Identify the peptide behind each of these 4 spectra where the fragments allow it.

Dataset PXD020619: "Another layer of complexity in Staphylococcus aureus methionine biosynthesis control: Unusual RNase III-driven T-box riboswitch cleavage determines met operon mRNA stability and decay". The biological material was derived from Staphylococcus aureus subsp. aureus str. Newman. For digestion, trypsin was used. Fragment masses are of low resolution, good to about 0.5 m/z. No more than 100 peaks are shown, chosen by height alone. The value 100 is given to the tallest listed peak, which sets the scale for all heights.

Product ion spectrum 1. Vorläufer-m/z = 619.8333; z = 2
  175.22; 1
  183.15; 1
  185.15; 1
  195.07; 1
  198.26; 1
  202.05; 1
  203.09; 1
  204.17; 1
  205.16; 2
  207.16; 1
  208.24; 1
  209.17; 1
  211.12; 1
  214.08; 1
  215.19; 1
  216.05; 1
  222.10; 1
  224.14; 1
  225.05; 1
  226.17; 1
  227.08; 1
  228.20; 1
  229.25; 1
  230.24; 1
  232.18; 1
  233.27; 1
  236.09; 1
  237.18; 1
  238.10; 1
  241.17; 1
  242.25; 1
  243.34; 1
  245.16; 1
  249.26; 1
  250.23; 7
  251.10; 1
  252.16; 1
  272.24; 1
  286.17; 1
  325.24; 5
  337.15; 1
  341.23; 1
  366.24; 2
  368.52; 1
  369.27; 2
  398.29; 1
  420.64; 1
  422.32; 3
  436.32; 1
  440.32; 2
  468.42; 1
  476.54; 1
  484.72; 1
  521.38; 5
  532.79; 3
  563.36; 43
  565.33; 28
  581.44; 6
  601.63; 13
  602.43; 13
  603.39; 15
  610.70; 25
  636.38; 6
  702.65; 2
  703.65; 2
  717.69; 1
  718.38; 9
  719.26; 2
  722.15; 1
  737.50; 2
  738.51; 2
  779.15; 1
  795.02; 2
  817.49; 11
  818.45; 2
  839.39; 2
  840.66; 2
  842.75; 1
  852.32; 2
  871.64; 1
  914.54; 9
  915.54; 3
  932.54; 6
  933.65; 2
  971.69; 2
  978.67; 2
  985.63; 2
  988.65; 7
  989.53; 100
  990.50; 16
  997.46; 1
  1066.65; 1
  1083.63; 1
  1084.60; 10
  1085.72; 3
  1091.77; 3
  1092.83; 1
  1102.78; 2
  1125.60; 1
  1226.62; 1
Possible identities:
1) LK[Label:13C(6)15N(2)]GDVDYDAVK[Label:13C(6)15N(2)], probability 99%
Matched peaks:
250.23  b2
325.24  y3
521.38  b5
563.36  y10^2
603.39  y5
610.70  prec-H2O^2
636.38  b6
718.38  y6
719.26  y6 iso1
817.49  y7
818.45  y7 iso1
914.54  b8
932.54  y8
933.65  y8 iso1
985.63  b9
989.53  y9
990.50  y9 iso1
1084.60  b10
1085.72  b10 iso1

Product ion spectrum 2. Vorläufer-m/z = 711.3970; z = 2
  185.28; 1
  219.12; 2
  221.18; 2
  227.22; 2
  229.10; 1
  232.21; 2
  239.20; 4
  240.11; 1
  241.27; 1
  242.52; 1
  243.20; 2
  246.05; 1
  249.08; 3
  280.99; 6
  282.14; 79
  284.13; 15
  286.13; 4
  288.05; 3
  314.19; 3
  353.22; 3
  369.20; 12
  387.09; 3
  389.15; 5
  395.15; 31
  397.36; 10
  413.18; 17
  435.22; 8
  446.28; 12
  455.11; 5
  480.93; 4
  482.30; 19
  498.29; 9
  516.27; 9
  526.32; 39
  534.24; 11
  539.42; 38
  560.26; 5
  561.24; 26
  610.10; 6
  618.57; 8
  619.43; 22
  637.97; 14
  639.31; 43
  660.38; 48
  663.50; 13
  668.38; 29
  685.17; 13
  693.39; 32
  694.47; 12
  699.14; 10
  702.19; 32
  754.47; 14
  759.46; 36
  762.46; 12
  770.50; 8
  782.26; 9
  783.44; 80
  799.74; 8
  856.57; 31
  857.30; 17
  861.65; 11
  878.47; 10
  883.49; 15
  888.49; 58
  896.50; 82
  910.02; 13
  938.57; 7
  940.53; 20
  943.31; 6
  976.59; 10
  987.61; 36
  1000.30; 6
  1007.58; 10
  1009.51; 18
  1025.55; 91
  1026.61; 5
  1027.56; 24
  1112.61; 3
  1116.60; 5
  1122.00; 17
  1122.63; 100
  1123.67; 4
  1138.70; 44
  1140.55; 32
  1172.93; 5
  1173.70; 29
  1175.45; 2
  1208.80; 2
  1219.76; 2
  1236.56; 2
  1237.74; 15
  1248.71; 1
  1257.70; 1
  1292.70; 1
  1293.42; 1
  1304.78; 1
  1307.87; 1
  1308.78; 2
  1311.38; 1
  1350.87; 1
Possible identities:
1) IAVIEIDEGSIPR[Label:13C(6)15N(4)], probability 99%
Matched peaks:
282.14  y2
284.13  b3
395.15  y3
397.36  b4
482.30  y4
498.29  a5
526.32  b5
539.42  y5
619.43  y11^2
639.31  b6
668.38  y6
702.19  prec-H2O^2
754.47  b7
783.44  y7
878.47  y8-H2O
883.49  b8
896.50  y8
940.53  b9
1007.58  y9-H2O
1009.51  b10-H2O
1025.55  y9
1026.61  y9 iso1
1027.56  b10
1112.61  a11
1122.63  b11-H2O
1123.67  b11-H2O iso1
1138.70  y10
1140.55  b11
1237.74  y11 or b12

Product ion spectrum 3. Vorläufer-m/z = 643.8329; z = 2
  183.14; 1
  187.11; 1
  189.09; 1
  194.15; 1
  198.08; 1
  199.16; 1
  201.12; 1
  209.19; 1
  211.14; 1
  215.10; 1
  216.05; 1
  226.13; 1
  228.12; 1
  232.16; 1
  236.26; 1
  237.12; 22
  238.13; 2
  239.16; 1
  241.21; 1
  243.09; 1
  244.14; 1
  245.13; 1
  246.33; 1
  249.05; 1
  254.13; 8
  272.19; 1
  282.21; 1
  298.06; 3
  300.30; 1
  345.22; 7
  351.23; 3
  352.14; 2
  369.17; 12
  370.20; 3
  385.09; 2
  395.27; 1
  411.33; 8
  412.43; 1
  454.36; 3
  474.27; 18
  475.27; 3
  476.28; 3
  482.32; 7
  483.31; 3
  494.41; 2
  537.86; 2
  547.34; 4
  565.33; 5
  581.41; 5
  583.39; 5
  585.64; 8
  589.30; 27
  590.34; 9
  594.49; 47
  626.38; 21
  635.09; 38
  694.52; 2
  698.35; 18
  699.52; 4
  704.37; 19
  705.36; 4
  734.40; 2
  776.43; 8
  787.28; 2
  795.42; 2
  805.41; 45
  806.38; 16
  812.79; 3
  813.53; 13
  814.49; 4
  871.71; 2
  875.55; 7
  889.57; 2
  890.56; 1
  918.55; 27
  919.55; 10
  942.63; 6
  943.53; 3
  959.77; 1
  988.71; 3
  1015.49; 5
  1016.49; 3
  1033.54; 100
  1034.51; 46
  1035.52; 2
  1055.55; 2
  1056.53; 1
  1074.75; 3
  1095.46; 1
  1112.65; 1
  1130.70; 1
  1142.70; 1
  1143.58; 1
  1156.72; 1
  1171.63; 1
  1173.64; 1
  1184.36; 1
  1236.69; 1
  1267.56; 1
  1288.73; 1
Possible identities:
1) [Delta:H(2)C(2)]-VKDLTDDELGR, probability 80%
Matched peaks:
237.12  b2-NH3
254.13  b2
345.22  y3
351.23  b3-H2O
369.17  b3
370.20  b3 iso1
454.36  a4
474.27  y4
475.27  y4 iso1
482.32  b4
483.31  b4 iso1
565.33  b5-H2O
581.41  y10^2
583.39  b5
589.30  y5
590.34  y5 iso1
635.09  prec-H2O^2
698.35  b6
699.52  b6 iso1
704.37  y6
705.36  y6 iso1
805.41  y7
806.38  y7 iso1
813.53  b7
814.49  b7 iso1
918.55  y8
919.55  y8 iso1
1015.49  y9-H2O
1033.54  y9
1034.51  y9 iso1

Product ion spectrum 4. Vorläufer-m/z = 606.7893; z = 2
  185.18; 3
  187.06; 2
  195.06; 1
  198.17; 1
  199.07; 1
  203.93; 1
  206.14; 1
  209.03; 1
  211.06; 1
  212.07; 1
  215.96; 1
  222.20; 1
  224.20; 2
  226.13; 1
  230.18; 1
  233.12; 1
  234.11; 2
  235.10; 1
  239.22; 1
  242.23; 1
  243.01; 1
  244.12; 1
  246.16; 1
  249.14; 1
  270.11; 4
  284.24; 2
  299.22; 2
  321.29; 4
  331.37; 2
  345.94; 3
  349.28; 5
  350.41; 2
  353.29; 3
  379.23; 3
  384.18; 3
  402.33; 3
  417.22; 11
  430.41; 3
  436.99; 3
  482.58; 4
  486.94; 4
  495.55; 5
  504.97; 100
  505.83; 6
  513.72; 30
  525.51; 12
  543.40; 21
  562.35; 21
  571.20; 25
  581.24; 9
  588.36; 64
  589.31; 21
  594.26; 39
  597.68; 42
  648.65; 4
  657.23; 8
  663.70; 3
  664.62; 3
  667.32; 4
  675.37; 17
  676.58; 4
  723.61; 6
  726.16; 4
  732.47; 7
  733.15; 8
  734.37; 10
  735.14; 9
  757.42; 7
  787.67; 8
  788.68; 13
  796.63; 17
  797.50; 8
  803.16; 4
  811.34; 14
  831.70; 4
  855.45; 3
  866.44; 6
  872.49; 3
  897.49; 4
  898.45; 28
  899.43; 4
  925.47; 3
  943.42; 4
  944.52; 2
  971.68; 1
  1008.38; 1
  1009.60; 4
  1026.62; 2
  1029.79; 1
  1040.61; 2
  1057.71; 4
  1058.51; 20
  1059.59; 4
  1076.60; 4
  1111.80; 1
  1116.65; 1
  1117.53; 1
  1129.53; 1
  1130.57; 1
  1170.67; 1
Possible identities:
1) ADQSK[Label:13C(6)15N(2)]EEFDK[Label:13C(6)15N(2)], probability 99%
Matched peaks:
270.11  y2
384.18  b4-H2O
402.33  b4
417.22  y3
504.97  y8-H2O^2
513.72  y8^2
562.35  y9-H2O^2
571.20  y9^2
597.68  prec-H2O^2
657.23  y5-H2O
667.32  b6
675.37  y5
811.34  y6
898.45  y7
899.43  y7 iso1
925.47  b8-H2O
943.42  b8
944.52  b8 iso1
1009.60  y8-NH3
1040.61  b9-H2O
1058.51  b9
1059.59  b9 iso1